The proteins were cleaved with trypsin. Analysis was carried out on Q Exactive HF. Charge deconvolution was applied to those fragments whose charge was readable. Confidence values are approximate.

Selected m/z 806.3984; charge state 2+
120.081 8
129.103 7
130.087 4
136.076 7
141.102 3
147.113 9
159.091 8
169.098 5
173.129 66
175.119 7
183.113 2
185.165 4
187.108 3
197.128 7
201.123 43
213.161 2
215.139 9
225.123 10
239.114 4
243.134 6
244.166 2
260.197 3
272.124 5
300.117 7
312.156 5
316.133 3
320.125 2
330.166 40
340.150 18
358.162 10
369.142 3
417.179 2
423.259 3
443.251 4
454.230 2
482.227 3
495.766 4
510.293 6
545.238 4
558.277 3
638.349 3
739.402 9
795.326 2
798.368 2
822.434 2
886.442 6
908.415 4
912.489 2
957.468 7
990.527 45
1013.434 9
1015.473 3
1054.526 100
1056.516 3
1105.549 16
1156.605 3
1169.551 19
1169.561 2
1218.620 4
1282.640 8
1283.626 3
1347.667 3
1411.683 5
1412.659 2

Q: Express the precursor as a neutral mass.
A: 1610.782 Da = 2 × (m/z − 1.00728).

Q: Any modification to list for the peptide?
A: Yes, as follows: oxidation on M8.

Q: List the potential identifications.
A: SIELDPAM(ox)TQSYIK [0.99]

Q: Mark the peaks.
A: y1 at 147.113 | y2 at 260.197 | y3 at 423.259 | y4 at 510.293 | y5 at 638.349 | y6 at 739.402 | y7 at 886.442 | y8 at 957.468 | y9 at 1054.526 | y10 at 1169.551 | y11 at 1282.640 | y12 at 1411.683 | b2 at 201.123 | b3 at 330.166 | b4 at 443.251 | b5 at 558.277 | y1-H2O at 129.103 | y1-NH3 at 130.087 | y7-CH4SO at 822.434 | y9-CH4SO at 990.527 | y10-CH4SO at 1105.549 | b2-H2O at 183.113 | b3-H2O at 312.156 | a2 at 173.129 | PA-CO internal at 141.102 | PA internal at 169.098 | IE-CO internal at 215.139 | IE-H2O internal at 225.123 | IE internal at 243.134 | PAM(ox) internal at 316.133 | ELD-H2O internal at 340.150 | ELD internal at 358.162 | PAM(ox)T internal at 417.179 | PAM(ox)TQ internal at 545.238 | immonium Y at 136.076

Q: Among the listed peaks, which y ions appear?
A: y1, y2, y3, y4, y5, y6, y7, y8, y9, y10, y11 and y12.

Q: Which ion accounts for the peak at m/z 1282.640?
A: m/z 1282.640 is due to y11, that is, the last 11 residues (LDPAMTQSYIK), charge 1+.

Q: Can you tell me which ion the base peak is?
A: m/z 1054.526 corresponds to y9, i.e. the last 9 residues (PAMTQSYIK), charge 1+.